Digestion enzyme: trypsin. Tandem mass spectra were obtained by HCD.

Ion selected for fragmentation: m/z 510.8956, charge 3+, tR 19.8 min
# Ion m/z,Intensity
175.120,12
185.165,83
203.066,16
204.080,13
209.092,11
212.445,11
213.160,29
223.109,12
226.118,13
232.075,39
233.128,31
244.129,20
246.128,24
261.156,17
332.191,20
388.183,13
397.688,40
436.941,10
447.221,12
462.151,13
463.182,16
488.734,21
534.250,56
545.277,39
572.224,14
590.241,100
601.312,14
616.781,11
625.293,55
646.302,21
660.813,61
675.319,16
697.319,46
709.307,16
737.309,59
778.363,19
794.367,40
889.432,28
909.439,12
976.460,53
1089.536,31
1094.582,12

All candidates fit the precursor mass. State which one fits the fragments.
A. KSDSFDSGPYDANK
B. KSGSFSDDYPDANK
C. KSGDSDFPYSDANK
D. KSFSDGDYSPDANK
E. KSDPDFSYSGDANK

Option C. Matched b and y ions stand at 3 for A, 4 for B, 10 for C, 6 for D and 3 for E.

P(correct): 99%
Peak labels:
244.129  y2-NH3
261.156  y2
332.191  y3
388.183  b4
397.688  y7²⁺
447.221  y4
463.182  internal PYSD
534.250  y5
590.241  b6
697.319  y6
737.309  b7
794.367  y7